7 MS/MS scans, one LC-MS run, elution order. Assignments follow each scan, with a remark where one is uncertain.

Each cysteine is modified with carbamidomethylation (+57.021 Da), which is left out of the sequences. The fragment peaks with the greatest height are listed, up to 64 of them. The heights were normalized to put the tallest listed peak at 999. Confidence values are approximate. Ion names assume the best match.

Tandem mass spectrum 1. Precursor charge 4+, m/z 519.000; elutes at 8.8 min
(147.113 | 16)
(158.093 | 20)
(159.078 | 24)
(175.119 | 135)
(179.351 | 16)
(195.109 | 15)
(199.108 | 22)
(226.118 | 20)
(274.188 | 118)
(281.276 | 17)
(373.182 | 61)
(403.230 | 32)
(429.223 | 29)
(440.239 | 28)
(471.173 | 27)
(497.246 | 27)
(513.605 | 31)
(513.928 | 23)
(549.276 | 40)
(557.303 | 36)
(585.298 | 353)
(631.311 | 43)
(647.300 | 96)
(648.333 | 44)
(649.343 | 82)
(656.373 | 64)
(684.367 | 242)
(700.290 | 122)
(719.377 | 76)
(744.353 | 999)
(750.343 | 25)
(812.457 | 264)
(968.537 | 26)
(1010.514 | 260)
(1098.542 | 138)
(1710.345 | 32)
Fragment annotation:
mz,ion
175.119,y1
719.377,y8
1010.514,y11
549.276,y12++
700.290,b9
158.093,y1-NH3
631.311,y7-NH3
497.246,y11-NH3++
226.118,PGA internal
Sequence: SPGAGTGGDIYSPGHAGGGSSKR
ID confidence: fairly high, 90%
Monoisotopic mass: 2071.9671 Da
Backbone bonds with an ion: 5 of 22
Source protein: Uncharacterized protein (SMACR_07684, A0A8S9A3W4)
Likely also present: LERGEVKPEDEVR [z=3] - y2 274.188, y3 403.230, b5 585.298, y5 647.300, b6 684.367, y6 744.353, b7 812.457

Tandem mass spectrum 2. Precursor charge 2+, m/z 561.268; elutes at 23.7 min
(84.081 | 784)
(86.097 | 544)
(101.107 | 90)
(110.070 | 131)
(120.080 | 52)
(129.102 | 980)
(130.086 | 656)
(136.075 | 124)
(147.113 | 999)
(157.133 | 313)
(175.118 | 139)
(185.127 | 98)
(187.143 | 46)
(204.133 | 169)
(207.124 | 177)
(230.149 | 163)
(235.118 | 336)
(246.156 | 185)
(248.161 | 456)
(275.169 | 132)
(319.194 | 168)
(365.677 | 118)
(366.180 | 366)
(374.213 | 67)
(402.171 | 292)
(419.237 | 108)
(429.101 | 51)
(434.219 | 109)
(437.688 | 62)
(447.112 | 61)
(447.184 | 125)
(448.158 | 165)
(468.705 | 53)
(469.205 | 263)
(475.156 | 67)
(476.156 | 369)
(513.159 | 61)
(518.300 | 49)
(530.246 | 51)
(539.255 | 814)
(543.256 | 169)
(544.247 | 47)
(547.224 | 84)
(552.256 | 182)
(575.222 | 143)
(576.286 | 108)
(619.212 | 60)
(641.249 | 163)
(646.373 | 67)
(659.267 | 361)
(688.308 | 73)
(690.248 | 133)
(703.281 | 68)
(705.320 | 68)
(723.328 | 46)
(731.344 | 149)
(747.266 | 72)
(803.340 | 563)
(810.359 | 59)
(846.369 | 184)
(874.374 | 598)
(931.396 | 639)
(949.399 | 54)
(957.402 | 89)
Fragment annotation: none
Sequence: none found

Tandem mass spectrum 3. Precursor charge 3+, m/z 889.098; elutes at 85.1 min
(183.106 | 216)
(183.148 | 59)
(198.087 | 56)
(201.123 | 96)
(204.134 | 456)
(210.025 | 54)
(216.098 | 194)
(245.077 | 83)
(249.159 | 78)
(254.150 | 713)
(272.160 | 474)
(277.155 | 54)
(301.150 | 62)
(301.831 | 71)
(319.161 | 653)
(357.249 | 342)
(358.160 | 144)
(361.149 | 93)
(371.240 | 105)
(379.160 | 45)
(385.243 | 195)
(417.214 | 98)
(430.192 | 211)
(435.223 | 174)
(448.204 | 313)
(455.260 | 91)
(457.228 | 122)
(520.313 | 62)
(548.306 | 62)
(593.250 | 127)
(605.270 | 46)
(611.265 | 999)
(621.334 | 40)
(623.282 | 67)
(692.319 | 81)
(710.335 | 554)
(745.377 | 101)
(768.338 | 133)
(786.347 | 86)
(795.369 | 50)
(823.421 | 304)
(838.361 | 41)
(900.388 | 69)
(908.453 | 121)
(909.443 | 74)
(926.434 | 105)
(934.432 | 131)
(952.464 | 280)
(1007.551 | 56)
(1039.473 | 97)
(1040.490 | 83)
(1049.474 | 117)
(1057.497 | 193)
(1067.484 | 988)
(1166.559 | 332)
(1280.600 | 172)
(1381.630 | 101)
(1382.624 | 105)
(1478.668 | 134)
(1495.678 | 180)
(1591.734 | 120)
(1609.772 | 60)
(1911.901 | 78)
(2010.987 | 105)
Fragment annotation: none
Sequence: no peptide assigned

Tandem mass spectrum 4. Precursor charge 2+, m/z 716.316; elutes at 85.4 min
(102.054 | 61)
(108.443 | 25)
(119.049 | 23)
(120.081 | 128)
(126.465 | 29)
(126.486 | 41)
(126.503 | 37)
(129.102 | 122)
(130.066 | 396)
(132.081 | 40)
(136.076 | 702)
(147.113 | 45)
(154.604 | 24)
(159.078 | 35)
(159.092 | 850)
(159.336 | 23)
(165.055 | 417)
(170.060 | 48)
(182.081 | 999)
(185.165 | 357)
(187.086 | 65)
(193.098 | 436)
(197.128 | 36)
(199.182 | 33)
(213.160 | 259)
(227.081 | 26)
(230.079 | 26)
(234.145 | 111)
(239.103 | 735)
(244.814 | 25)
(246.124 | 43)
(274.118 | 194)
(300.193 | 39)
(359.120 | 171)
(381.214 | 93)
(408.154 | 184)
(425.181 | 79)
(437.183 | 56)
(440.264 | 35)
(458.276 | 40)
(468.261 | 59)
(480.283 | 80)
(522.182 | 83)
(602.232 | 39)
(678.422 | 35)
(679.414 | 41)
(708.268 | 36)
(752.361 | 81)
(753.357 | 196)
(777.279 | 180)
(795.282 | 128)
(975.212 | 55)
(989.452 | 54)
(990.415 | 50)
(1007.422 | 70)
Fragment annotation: none
Sequence: no confident match

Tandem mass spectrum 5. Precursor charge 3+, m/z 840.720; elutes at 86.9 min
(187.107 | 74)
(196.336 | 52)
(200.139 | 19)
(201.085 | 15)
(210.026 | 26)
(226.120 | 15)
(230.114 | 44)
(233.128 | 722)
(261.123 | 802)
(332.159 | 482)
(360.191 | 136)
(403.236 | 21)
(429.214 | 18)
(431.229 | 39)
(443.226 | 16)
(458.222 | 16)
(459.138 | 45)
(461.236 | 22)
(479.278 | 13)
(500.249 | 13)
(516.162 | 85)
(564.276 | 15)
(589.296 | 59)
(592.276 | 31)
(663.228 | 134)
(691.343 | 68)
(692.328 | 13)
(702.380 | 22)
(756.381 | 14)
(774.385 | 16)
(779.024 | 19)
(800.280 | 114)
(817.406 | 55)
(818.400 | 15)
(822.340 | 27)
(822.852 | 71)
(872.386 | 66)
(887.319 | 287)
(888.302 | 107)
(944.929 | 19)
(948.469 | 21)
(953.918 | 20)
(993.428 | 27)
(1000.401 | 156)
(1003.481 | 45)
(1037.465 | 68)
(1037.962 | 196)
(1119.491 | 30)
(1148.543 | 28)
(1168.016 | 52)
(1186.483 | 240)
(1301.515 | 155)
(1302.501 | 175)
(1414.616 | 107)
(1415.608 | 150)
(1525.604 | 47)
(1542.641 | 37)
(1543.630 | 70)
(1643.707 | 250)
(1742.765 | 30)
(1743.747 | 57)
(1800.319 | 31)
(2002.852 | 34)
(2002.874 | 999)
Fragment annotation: none
Sequence: no reliable match

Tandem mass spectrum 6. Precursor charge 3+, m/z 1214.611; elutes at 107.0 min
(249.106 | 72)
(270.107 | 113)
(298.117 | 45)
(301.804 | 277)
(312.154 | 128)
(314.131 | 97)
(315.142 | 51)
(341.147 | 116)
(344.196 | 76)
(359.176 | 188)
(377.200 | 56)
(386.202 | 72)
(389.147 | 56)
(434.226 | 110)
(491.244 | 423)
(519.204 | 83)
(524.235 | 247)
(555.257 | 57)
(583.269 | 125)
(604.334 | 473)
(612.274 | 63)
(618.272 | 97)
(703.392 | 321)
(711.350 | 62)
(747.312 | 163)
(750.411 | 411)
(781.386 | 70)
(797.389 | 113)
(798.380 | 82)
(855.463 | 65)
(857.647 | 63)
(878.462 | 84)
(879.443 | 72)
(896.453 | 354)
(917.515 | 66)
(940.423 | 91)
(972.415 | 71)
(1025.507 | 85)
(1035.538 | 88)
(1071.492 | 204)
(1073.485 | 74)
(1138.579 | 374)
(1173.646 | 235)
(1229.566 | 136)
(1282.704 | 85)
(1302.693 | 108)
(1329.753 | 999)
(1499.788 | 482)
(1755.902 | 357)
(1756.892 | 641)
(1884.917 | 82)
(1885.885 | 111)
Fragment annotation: none
Sequence: unidentified
A peptide near this m/z would explain some peaks: NMLCVEPGAVGTWQVLEPGDALEGAQTIVLGGKTE [z=3] - y2 249.106, b3 359.176, y4 434.226, y5 491.244, b4 519.204, y6 604.334, b5 618.272, b6 747.312, b10 1071.492, y12 1173.646, b12 1229.566, y13 1302.693, y18 1755.902

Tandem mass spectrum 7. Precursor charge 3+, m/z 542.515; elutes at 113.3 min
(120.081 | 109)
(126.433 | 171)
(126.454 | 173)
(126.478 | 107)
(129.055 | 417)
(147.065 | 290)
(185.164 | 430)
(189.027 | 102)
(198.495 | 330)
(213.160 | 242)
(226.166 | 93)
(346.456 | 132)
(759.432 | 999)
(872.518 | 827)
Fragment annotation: none
Sequence: not identified

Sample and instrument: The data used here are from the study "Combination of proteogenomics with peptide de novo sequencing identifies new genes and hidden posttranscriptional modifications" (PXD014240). The sample originates from Sordaria macrospora. Recorded for this sample: strain: R19027 (wild type); genotype: wild type; genome: PRJNA391581; material: mycelium; time: 7 days; medium: BMM liquid medium; method: trypsin digestion, pH 8. The peptides result from digestion with trypsin.